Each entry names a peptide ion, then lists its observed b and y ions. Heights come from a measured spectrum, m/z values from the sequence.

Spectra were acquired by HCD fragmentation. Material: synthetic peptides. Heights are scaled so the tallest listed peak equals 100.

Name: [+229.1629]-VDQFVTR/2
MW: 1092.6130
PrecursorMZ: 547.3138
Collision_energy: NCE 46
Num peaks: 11
175.119 100 y1
276.167 17 y2
329.239 24 b1
375.235 6 y3
444.266 99 b2
522.303 6 y4
572.324 93 b3
650.362 41 y5
719.393 26 b4
765.389 8 y6
818.461 2 b5

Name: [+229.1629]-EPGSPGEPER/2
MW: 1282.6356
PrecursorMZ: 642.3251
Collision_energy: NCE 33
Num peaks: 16
175.119 28 y1
359.213 100 b1
401.214 47 y3
456.266 2 b2
463.222 4 y9(2+)
513.287 2 b3
530.257 1 y4
587.278 1 y5
600.319 16 b4
684.331 9 y6
754.393 3 b6
771.363 2 y7
828.385 2 y8
883.436 34 b7
925.437 59 y9
1109.531 8 b9

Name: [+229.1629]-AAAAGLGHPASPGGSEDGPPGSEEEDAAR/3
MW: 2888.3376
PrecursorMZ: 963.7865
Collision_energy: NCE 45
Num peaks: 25
175.119 28 y1
246.156 4 y2
301.207 27 b1
317.193 40 y3
372.244 35 b2
432.220 7 y4
439.756 8 b8(2+)
443.282 44 b3
488.282 2 b9(2+)
514.319 41 b4
530.731 1 y10(2+)
561.263 7 y5
567.317 1 b11(2+)
571.340 100 b5
684.424 41 b6
690.305 7 y6
741.446 73 b7
819.348 2 y7
878.505 5 b8
906.380 3 y8
963.401 6 y9
1060.454 11 y10
1157.507 5 y11
1214.528 18 y12
1329.555 1 y13

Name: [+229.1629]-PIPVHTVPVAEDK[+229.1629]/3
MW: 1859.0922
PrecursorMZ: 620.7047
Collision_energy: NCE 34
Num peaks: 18
376.276 42 y1
387.247 35 b5(2+)
437.771 25 b6(2+)
440.307 50 b2
444.255 5 y6(2+)
487.305 2 b7(2+)
491.303 18 y2
537.360 9 b3
620.345 19 y3
636.428 100 b4
691.382 42 y4
773.487 8 b5
790.451 12 y5
874.535 6 b6
887.504 64 y6
973.603 2 b7
986.572 4 y7
1087.620 2 y8

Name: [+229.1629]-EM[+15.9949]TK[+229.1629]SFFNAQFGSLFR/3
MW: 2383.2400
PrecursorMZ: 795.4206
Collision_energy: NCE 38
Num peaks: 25
175.119 100 y1
322.187 15 y2
359.213 84 b1
435.271 10 y3
482.781 6 b4(2+)
506.248 5 b2
522.303 8 y4
526.297 10 b5(2+)
579.325 35 y5
599.831 20 b6(2+)
673.365 16 b7(2+)
726.393 40 y6
730.386 20 b8(2+)
765.905 11 b9(2+)
829.934 17 b10(2+)
854.452 29 y7
889.483 88 y13(2+)
903.468 8 b11(2+)
925.489 34 y8
931.979 10 b12(2+)
940.007 17 y14(2+)
1039.532 35 y9
1186.600 22 y10
1333.669 9 y11
1420.701 15 y12

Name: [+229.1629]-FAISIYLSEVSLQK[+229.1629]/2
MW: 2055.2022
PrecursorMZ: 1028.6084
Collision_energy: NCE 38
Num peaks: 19
376.276 83 y1
377.239 69 b1
448.276 100 b2
504.334 46 y2
561.360 61 b3
617.418 23 y3
648.392 80 b4
704.450 42 y4
761.476 37 b5
803.519 24 y5
924.539 37 b6
932.561 13 y6
1019.593 38 y7
1037.623 14 b7
1132.677 11 y8
1253.698 9 b9
1295.741 19 y9
1352.766 6 b10
1495.857 14 y11

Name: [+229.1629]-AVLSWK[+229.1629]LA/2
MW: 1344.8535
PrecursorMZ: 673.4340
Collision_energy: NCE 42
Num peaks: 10
301.207 100 b1
400.276 84 b2
513.360 61 b3
560.397 42 y3
600.392 73 b4
746.476 16 y4
786.471 14 b5
833.508 27 y5
946.592 13 y6
1045.661 8 y7

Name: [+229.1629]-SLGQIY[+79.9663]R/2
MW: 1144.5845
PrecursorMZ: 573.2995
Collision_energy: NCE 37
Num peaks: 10
175.119 98 y1
317.202 54 b1
418.149 15 y2
430.286 30 b2
487.308 31 b3
531.233 11 y3
615.366 100 b4
716.313 37 y5
728.450 44 b5
829.397 23 y6

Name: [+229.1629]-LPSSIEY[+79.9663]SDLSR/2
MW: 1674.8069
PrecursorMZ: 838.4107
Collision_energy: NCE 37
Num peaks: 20
175.119 25 y1
262.151 10 y2
343.254 100 b1
375.235 54 y3
440.307 2 b2
490.262 5 y4
527.339 5 b3
577.294 4 y5
614.371 10 b4
667.287 3 y11(2+)
727.455 7 b5
820.324 7 y6
856.498 10 b6
949.366 4 y7
1062.450 4 y8
1099.527 2 b7
1149.482 6 y9
1301.586 9 b9
1333.567 44 y11
1501.703 2 b11

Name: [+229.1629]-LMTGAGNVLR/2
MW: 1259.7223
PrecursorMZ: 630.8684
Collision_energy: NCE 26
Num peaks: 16
175.119 100 y1
288.203 5 y2
343.254 92 b1
387.271 4 y3
474.295 51 b2
558.336 9 y5
575.342 22 b3
632.364 20 b4
686.394 36 y7
703.401 23 b5
760.422 16 b6
787.442 48 y8
874.465 57 b7
918.483 92 y9
973.534 57 b8
1086.618 57 b9

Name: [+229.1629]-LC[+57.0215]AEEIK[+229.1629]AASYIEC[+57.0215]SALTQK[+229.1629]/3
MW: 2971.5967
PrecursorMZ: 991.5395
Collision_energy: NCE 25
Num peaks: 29
343.254 25 b1
376.276 58 y1
504.334 33 y2
605.382 51 y3
651.878 11 b7(2+)
687.397 21 b8(2+)
703.365 12 b4
718.466 21 y4
722.915 49 b9(2+)
766.431 37 b10(2+)
789.503 16 y5
847.963 40 b11(2+)
876.535 24 y6
904.505 76 b12(2+)
969.026 100 b13(2+)
1014.564 18 y14(2+)
1036.566 39 y7
1049.042 22 b14(2+)
1071.106 21 y15(2+)
1092.558 32 b15(2+)
1128.076 40 b16(2+)
1135.627 14 y16(2+)
1165.608 30 y8
1184.618 66 b17(2+)
1235.142 40 b18(2+)
1235.667 36 y18(2+)
1278.693 12 y9
1299.171 30 b19(2+)
1528.788 16 y11

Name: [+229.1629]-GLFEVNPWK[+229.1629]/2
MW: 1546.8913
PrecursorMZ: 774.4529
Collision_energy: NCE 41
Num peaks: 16
287.192 39 b1
376.276 52 y1
400.276 44 b2
501.285 4 y6(2+)
547.344 38 b3
562.355 16 y2
659.408 75 y3
676.387 100 b4
773.451 20 y4
775.455 30 b5
872.519 8 y5
889.498 42 b6
986.551 3 b7
1001.562 4 y6
1148.630 3 y7
1172.630 1 b8

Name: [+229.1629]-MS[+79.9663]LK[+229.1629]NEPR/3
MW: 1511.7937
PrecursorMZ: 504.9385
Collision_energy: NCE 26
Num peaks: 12
175.119 4 y1
272.172 89 y2
361.211 1 b1
401.214 2 y3
436.761 4 y5(2+)
493.303 27 y6(2+)
499.779 8 b4(2+)
515.257 3 y4
528.209 5 b2
556.801 8 b5(2+)
621.322 100 b6(2+)
669.848 2 b7(2+)

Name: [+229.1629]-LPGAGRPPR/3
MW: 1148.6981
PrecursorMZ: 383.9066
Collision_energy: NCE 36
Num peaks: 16
175.119 62 y1
185.116 8 y3(2+)
272.172 14 y2
343.254 63 b1
355.706 4 y7(2+)
369.224 49 y3
391.248 14 b6(2+)
404.233 100 y8(2+)
439.774 2 b7(2+)
440.307 2 b2
497.328 42 b3
525.326 2 y4
568.366 9 b4
625.387 7 b5
710.406 4 y7
807.458 11 y8